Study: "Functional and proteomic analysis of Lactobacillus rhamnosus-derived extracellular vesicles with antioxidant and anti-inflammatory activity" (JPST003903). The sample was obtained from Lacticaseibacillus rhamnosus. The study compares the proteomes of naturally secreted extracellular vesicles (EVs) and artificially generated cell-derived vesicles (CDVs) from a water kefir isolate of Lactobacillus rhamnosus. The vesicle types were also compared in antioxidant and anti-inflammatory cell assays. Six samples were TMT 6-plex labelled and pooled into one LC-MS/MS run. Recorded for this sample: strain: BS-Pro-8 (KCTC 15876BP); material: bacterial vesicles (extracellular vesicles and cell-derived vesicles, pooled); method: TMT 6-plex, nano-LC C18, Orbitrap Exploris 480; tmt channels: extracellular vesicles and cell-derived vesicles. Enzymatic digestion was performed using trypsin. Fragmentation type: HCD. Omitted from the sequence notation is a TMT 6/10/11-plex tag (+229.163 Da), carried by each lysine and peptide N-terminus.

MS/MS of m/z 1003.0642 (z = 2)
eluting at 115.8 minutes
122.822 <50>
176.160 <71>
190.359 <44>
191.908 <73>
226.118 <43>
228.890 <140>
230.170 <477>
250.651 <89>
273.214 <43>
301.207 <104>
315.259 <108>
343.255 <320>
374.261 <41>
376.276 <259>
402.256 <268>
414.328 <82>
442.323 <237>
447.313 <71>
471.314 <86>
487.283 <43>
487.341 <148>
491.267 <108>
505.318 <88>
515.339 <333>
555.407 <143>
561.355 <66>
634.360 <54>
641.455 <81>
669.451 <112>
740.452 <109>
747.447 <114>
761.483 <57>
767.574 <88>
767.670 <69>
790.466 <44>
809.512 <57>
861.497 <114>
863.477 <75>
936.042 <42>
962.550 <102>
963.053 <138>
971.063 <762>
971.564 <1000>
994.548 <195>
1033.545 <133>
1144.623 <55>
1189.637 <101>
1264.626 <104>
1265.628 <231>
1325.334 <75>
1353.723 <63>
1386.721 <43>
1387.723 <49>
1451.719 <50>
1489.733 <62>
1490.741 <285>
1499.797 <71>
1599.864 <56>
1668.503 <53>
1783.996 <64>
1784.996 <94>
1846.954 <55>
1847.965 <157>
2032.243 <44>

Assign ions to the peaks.
y1 +K 376.276
y2 +A 447.313
y3 +N 561.355
y5 +TQ 790.466
y6 +A 861.497
y8 +GD 1033.545
y10 +GV 1189.637
b1 +I 343.255
b2 +V 442.323
b3 +L 555.407
b4 +N 669.451
b9 1144.623
y12-CH4SO 1386.721
y13-CH4SO 1499.797
b6-CH4SO 809.512
a1 315.259
a2 414.328
a4 641.455
p-CH4SO++ 971.063
p-NH3++ 994.548
cleaved tag 230.170
p-CH4SO++ iso1 971.564
y12-CH4SO iso1 1387.723

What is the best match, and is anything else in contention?
1. IVLNM(+15.99)GVGDATQNAK, 0.99